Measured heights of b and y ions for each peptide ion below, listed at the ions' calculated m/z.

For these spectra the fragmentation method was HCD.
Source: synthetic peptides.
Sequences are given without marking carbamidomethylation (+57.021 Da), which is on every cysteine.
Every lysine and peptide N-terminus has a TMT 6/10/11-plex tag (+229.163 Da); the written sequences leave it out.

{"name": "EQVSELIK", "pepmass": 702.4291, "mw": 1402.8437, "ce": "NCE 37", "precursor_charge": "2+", "ions": [[359.213, 729, "b1"], [376.276, 969, "y1"], [487.271, 999, "b2"], [489.360, 430, "y2"], [586.340, 460, "b3"], [602.444, 380, "y3"], [673.372, 290, "b4"], [731.486, 170, "y4"], [802.414, 899, "b5"], [818.518, 500, "y5"], [915.498, 679, "b6"], [917.587, 190, "y6"], [1028.583, 360, "b7"], [1045.646, 160, "y7"]]}

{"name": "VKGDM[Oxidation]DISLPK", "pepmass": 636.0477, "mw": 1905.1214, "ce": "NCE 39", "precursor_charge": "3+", "ions": [[237.168, 80, "y2(2+)"], [329.239, 60, "b1"], [343.752, 30, "b2(2+)"], [372.263, 20, "b3(2+)"], [376.276, 140, "y1"], [429.776, 599, "b4(2+)"], [473.328, 999, "y2"], [503.294, 10, "b5(2+)"], [560.807, 250, "b6(2+)"], [586.413, 90, "y3"], [617.349, 60, "b7(2+)"], [660.865, 90, "b8(2+)"], [673.445, 180, "y4"], [717.407, 20, "b9(2+)"], [786.529, 100, "y5"], [858.545, 20, "b4"], [901.556, 30, "y6"]]}

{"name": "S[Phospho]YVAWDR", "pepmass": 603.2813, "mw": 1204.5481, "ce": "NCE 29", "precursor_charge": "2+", "ions": [[175.119, 999, "y1"], [290.146, 90, "y2"], [397.169, 230, "b1"], [476.225, 120, "y3"], [547.262, 300, "y4"], [560.232, 30, "b2"], [646.331, 90, "y5"], [659.300, 200, "b3"], [730.337, 160, "b4"], [809.394, 160, "y6"], [916.417, 40, "b5"], [1031.444, 130, "b6"]]}

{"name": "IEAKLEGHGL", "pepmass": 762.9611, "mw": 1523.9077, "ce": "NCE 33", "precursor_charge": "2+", "ions": [[326.182, 150, "y3"], [343.254, 210, "b1"], [383.204, 120, "y4"], [472.297, 200, "b2"], [507.342, 100, "b5(2+)"], [512.246, 70, "y5"], [543.334, 50, "b3"], [571.863, 480, "b6(2+)"], [591.838, 30, "y9(2+)"], [600.374, 230, "b7(2+)"], [625.330, 60, "y6"], [668.903, 999, "b8(2+)"], [697.414, 539, "b9(2+)"], [900.592, 70, "b4"], [982.588, 50, "y7"], [1013.676, 50, "b5"], [1053.625, 110, "y8"], [1142.719, 110, "b6"], [1182.668, 190, "y9"], [1199.740, 90, "b7"]]}

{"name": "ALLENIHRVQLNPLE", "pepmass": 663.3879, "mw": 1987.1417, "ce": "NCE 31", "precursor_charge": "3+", "ions": [[148.060, 30, "y1"], [261.145, 40, "y2"], [358.197, 230, "y3"], [414.291, 10, "b2"], [472.240, 20, "y4"], [510.806, 10, "b7(2+)"], [527.375, 20, "b3"], [588.856, 50, "b8(2+)"], [638.390, 40, "b9(2+)"], [656.418, 20, "b4"], [702.420, 120, "b10(2+)"], [758.962, 110, "b11(2+)"], [770.461, 40, "b5"], [815.983, 999, "b12(2+)"], [883.545, 10, "b6"], [921.052, 20, "b14(2+)"]]}

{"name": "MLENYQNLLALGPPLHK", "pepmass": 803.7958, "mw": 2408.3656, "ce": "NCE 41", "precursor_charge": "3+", "ions": [[257.171, 320, "y2(2+)"], [313.713, 70, "y3(2+)"], [361.211, 300, "b1"], [362.239, 170, "y4(2+)"], [376.276, 759, "y1"], [410.766, 380, "y5(2+)"], [439.276, 90, "y6(2+)"], [474.295, 420, "b2"], [495.819, 10, "y7(2+)"], [513.335, 809, "y2"], [603.337, 450, "b3"], [626.419, 170, "y3"], [717.380, 999, "b4"], [723.471, 450, "y4"], [820.524, 280, "y5"], [877.546, 230, "y6"], [880.444, 390, "b5"], [990.630, 70, "y7"], [1008.502, 230, "b6"], [1061.667, 50, "y8"], [1122.545, 340, "b7"], [1174.751, 20, "y9"], [1235.629, 90, "b8"], [1348.713, 30, "b9"], [1419.750, 10, "b10"]]}

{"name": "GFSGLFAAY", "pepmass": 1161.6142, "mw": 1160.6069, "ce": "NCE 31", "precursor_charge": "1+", "ions": [[253.118, 10, "y2"], [287.192, 110, "b1"], [434.260, 210, "b2"], [521.292, 220, "b3"], [578.314, 579, "b4"], [691.398, 959, "b5"], [838.466, 999, "b6"], [909.503, 859, "b7"], [980.540, 410, "b8"]]}

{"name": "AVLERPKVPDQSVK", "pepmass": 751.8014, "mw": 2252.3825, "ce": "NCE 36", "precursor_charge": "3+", "ions": [[301.207, 170, "b1"], [376.276, 361, "y1"], [399.755, 64, "b5(2+)"], [400.276, 106, "b2"], [451.761, 42, "y6(2+)"], [475.344, 64, "y2"], [513.360, 42, "b3"], [562.376, 85, "y3"], [626.911, 64, "b7(2+)"], [642.402, 85, "b4"], [676.445, 106, "b8(2+)"], [690.435, 510, "y4"], [728.450, 149, "y9(2+)"], [782.485, 999, "b10(2+)"], [798.503, 64, "b5"], [805.462, 42, "y5"], [806.501, 106, "y10(2+)"], [846.514, 64, "b11(2+)"], [871.022, 42, "y11(2+)"], [890.030, 128, "b12(2+)"], [902.514, 276, "y6"], [927.564, 106, "y12(2+)"], [939.564, 106, "b13(2+)"], [977.099, 128, "y13(2+)"], [1001.583, 42, "y7"], [1351.883, 42, "b8"], [1455.894, 42, "y9"], [1563.962, 42, "b10"]]}

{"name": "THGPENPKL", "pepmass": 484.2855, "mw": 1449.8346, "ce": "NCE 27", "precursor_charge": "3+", "ions": [[132.102, 10, "y1"], [234.642, 40, "b2(2+)"], [263.153, 110, "b3(2+)"], [293.710, 310, "y3(2+)"], [311.679, 80, "b4(2+)"], [331.218, 30, "b1"], [350.731, 70, "y4(2+)"], [376.200, 559, "b5(2+)"], [433.222, 999, "b6(2+)"], [463.779, 130, "y6(2+)"], [468.277, 370, "b2"], [481.748, 60, "b7(2+)"], [489.360, 150, "y2"], [492.290, 160, "y7(2+)"], [525.298, 350, "b3"], [586.413, 809, "y3"], [700.456, 250, "y4"], [751.394, 70, "b5"], [829.498, 50, "y5"], [865.437, 120, "b6"]]}

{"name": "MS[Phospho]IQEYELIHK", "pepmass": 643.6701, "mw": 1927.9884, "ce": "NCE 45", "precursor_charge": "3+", "ions": [[257.171, 549, "y2(2+)"], [313.713, 40, "y3(2+)"], [361.211, 200, "b1"], [376.276, 999, "y1"], [513.335, 679, "y2"], [528.209, 50, "b2"], [626.419, 140, "y3"], [641.293, 20, "b3"], [739.503, 50, "y4"], [769.352, 70, "b4"], [868.545, 30, "y5"], [898.394, 110, "b5"], [1061.458, 10, "b6"], [1190.500, 20, "b7"]]}